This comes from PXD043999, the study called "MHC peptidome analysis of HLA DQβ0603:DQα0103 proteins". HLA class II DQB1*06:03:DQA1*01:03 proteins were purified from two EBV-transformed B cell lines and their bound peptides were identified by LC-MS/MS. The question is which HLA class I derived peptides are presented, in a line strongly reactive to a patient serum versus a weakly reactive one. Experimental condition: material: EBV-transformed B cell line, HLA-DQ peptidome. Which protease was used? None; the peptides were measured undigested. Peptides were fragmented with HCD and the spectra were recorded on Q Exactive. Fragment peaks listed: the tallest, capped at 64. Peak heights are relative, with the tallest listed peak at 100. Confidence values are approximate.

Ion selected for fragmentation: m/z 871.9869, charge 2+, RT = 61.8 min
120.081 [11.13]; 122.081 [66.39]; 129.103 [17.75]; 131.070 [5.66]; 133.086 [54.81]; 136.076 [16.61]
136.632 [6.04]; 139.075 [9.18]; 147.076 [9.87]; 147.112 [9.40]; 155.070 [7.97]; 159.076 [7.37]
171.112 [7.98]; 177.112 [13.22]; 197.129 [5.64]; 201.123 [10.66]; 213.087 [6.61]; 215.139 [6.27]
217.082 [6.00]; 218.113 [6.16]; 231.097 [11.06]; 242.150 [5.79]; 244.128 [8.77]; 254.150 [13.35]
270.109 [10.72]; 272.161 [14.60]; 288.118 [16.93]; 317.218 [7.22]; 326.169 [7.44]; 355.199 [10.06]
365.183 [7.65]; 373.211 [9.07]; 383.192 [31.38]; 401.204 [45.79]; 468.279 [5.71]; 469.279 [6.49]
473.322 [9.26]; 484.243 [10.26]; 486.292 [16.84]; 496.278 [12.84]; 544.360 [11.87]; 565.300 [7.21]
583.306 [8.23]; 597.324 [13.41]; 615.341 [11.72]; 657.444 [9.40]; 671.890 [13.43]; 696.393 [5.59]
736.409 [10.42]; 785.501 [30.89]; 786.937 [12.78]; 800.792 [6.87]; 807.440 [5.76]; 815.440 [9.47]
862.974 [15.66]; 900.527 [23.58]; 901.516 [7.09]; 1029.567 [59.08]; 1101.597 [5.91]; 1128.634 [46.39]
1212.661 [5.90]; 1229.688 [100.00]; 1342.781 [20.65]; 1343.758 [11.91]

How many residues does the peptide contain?
16 amino acid residues.

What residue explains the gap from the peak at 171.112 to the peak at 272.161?
For a gap of 101.049, the match is threonine (T), with residue mass 101.048.

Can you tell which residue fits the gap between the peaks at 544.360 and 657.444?
Delta = 113.084; match: leucine or isoleucine (L/I) (residue mass 113.084).

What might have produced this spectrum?
LGTEITVEDQLARGLK
Confidence in the match: near certain, 99%

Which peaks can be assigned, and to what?
1229.69 -> y11; 1029.57 -> y9; 1128.63 -> y10; 401.20 -> b4; 383.19 -> b4-H2O; 785.50 -> y7; 900.53 -> y8; 1342.78 -> y12; 129.10 -> y1-H2O; 288.12 -> GTE internal; 862.97 -> precursor-H2O++; 272.16 -> b3; 671.89 -> y12++; 597.32 -> b6-H2O; 254.15 -> b3-H2O; 496.28 -> b5-H2O; 786.94 -> y14++; 544.36 -> y5; 615.34 -> b6; 231.10 -> TE internal; 270.11 -> GTE-H2O internal; 201.12 -> TV internal; 736.41 -> y13++; 815.44 -> y15++; 147.11 -> y1; 657.44 -> y6; 473.32 -> y4; 373.21 -> a4; 171.11 -> b2; 159.08 -> GT internal; 317.22 -> y3; 213.09 -> TE-H2O internal; 215.14 -> IT internal; 1212.66 -> y11-NH3; 242.15 -> QL internal; 197.13 -> IT-H2O internal; 696.39 -> b7-H2O